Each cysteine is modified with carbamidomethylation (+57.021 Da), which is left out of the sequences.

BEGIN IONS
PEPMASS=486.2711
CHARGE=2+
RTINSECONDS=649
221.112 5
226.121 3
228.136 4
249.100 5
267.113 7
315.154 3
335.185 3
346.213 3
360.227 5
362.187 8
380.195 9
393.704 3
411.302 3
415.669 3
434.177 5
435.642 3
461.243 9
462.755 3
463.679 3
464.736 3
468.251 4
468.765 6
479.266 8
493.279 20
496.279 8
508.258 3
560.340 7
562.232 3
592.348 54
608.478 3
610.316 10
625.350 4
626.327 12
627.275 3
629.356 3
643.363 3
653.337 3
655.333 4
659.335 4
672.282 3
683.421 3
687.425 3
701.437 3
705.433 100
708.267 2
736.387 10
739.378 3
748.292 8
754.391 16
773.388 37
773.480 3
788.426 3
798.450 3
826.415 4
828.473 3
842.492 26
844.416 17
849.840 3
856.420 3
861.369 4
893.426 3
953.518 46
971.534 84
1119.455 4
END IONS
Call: EHLVFQAK
P(correct): 0.99
PTMs: none
Formula: C45H70N12O12
Theoretical neutral mass: 970.5236 Da
Error: +4.1 ppm
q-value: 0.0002
Observed mass: 970.528 Da
Order not fixed by the main ion series: A7-K8
Ions assigned:
* 249.100 = b2-H2O
* 267.113 = b2
* 346.213 = y3
* 360.227 = LVF internal
* 362.187 = b3-H2O
* 380.195 = b3
* 479.266 = b4
* 493.279 = y4
* 592.348 = y5
* 626.327 = b5
* 705.433 = y6
* 736.387 = b6-H2O
* 754.391 = b6
* 842.492 = y7
* 971.534 = prec

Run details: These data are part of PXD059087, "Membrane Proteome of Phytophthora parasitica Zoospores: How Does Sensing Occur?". The sample was sourced from Phytophthora nicotianae. Proteins were proteolysed with trypsin. Acquisition was done on timsTOF Pro.